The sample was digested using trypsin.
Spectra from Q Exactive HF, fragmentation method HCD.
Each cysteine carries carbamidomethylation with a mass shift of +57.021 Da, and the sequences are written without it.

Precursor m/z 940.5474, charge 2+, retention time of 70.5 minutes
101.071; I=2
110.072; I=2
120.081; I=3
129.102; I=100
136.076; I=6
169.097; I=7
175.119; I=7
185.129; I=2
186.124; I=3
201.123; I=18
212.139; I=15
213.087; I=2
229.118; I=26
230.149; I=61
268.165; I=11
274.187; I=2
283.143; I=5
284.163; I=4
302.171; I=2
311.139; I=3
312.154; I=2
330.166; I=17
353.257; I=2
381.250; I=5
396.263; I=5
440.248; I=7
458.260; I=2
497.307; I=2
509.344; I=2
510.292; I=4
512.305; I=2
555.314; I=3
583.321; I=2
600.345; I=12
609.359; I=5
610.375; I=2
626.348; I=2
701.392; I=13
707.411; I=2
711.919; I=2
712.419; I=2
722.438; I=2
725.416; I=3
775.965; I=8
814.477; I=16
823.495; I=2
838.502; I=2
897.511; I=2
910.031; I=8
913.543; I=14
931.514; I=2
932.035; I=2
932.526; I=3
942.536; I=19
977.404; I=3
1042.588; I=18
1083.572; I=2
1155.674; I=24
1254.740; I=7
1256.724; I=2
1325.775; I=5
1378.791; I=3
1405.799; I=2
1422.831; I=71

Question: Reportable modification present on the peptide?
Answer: No.

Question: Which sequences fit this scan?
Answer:
  DLTKPAVLEVITPTQVR [high]

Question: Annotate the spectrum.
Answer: [(1422.831, "y13"), (230.149, "internal-TK"), (229.118, "b2"), (1155.674, "y10"), (1042.588, "y9"), (201.123, "a2"), (330.166, "b3"), (814.477, "y7"), (212.139, "internal-TK-H2O"), (913.543, "y8"), (701.392, "y6"), (600.345, "y5"), (268.165, "internal-PAV"), (775.965, "y14 2+"), (169.097, "internal-PA"), (1254.740, "y11"), (175.119, "y1"), (440.248, "b4-H2O"), (396.263, "internal-KPAV"), (1325.775, "y12"), (609.359, "internal-PAVLEV"), (381.250, "internal-PAVL"), (510.292, "internal-PAVLE"), (725.416, "b7"), (555.314, "b5"), (312.154, "b3-H2O"), (626.348, "b6"), (838.502, "b8"), (583.321, "y5-NH3"), (1405.799, "y13-NH3"), (302.171, "a3"), (101.071, "Q immonium"), (712.419, "y13 2+ M+1"), (932.035, "prec-NH3 2+"), (458.260, "b4"), (711.919, "y13 2+"), (707.411, "b7-H2O"), (274.187, "y2")]